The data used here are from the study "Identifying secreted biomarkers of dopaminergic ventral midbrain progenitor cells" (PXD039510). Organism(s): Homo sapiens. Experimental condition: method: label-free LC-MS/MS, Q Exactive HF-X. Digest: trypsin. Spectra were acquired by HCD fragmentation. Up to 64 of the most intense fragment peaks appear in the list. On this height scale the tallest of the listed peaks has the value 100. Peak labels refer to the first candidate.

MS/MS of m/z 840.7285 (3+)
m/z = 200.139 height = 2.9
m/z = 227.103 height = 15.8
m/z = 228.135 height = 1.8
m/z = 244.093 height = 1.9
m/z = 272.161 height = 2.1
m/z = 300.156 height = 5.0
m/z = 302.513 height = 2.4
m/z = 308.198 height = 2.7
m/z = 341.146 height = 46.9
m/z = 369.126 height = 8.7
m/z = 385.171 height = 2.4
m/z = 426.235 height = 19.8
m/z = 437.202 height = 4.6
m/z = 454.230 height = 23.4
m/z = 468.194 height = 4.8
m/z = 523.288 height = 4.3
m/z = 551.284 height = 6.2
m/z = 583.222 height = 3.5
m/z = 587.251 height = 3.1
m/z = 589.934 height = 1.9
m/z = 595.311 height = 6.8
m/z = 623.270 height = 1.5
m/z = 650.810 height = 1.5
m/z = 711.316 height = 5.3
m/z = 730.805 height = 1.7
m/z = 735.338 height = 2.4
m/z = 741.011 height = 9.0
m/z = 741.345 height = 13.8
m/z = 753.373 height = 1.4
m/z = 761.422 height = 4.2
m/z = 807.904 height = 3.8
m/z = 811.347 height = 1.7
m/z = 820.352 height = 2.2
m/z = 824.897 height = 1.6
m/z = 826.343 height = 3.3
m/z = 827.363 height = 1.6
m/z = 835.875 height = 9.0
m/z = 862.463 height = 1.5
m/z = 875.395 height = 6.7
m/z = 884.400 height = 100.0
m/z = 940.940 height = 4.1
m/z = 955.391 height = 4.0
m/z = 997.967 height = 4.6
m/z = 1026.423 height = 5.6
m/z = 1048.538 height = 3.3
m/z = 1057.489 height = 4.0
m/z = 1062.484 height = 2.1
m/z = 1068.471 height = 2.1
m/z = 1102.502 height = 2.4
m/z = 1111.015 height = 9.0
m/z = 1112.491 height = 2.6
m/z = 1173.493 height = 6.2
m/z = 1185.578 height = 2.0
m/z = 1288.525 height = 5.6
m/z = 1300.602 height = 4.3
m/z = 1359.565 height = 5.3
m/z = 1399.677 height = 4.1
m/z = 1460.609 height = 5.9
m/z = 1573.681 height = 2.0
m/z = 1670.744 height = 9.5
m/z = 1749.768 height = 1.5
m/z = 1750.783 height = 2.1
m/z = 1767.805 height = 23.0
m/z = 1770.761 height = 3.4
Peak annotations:
369.126 → y2
468.194 → y3
583.222 → y4
711.316 → y5
826.343 → y6
955.391 → y7
1026.423 → y8
1173.493 → y9
587.251 → y9 2+
1288.525 → y10
1359.565 → y11
1460.609 → y12
730.805 → y12 2+
1573.681 → y13
1670.744 → y14
835.875 → y14 2+
1767.805 → y15
884.400 → y15 2+
940.940 → y16 2+
997.967 → y17 2+
1062.484 → y18 2+
1111.015 → y19 2+
741.011 → y19 3+
300.156 → b3
753.373 → b7
827.363 → y14-NH3 2+
1749.768 → y15-H2O
1750.783 → y15-NH3
875.395 → y15-H2O 2+
1102.502 → y19-NH3 2+
623.270 → b6-NH3
272.161 → a3
200.139 → internal-NL-CO
227.103 → internal-PE
228.135 → internal-NL
244.093 → internal-EN
308.198 → internal-LPP
341.146 → internal-PEN
454.230 → internal-IPEN
551.284 → internal-PENLP
595.311 → internal-PPLTAD
741.345 → y19 3+ isotope
Hits:
  DAIPENLPPLTADFAEDKDVC(cys)K, probable
Chemical formula: C108H170N26O39S2; Explained intensity: 83%; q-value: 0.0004; Protein: Albumin (ALB, P02769); Protein positions: 319-340; Precursor neutral mass: 2519.164 Da; Order taken from the database: D1-I3, C21-K22